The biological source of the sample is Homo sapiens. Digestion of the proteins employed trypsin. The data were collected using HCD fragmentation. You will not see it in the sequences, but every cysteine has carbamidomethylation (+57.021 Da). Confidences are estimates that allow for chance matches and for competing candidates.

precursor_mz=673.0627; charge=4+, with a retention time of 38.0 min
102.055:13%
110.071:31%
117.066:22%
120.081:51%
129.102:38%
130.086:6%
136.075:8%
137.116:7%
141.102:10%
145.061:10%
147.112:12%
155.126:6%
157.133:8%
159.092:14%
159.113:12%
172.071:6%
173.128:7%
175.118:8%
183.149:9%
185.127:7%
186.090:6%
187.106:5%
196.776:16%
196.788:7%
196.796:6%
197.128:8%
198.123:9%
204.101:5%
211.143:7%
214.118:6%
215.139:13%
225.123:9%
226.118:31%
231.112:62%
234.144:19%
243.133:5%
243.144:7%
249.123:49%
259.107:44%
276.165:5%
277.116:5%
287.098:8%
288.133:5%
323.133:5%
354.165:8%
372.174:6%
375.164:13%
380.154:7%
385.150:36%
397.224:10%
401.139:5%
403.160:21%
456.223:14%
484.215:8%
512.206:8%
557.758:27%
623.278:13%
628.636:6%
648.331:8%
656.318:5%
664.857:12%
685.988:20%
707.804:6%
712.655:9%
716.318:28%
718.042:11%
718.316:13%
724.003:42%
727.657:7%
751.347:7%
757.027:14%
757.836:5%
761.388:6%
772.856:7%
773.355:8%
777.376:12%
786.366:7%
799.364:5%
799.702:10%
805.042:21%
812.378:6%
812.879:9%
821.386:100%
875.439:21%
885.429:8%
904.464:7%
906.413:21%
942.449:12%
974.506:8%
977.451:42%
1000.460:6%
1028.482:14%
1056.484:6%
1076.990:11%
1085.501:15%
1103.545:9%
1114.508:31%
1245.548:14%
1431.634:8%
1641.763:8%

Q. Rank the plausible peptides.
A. EFGSVNGDNKPIWMHAEEREESK (prob. 99%)

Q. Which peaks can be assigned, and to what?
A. 147.112 (y1); 234.144 (y2); 648.331 (y5); 777.376 (y6); 906.413 (y7); 977.451 (y8); 1114.508 (y9); 557.758 (y9^2+); 372.174 (y9^3+); 1245.548 (y10); 623.278 (y10^2+); 1431.634 (y11); 716.318 (y11^2+); 772.856 (y12^2+); 1641.763 (y13); 821.386 (y13^2+); 885.429 (y14^2+); 942.449 (y15^2+); 628.636 (y15^3+); 1028.482 (y17^2+); 685.988 (y17^3+); 1085.501 (y18^2+); 724.003 (y18^3+); 757.027 (y19^3+); 805.042 (y21^3+); 277.116 (b2); 129.102 (y1-18); 130.086 (y1-17); 707.804 (y11-17^2+); 812.378 (y13-18^2+); 812.879 (y13-17^2+); 1076.990 (y18-17^2+); 259.107 (b2-18); 403.160 (b4-18); 102.055 (a1); 249.123 (a2); 117.066 (int. GS-28); 145.061 (int. GS); 159.113 (int. SV-28); 172.071 (int. NG); 183.149 (int. PI-28); 187.106 (int. SV); 211.143 (int. PI); 214.118 (int. VN); 243.144 (int. NK); 287.098 (int. NGD); 397.224 (int. PIW); 401.139 (int. NGDN); 110.071 (imm(H)); 120.081 (imm(F)); 159.092 (imm(W)); 773.355 (y12^2+ 13C)

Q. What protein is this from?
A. Kinesin light chain 2 (KLC2, Q9H0B6), residues 400 to 422.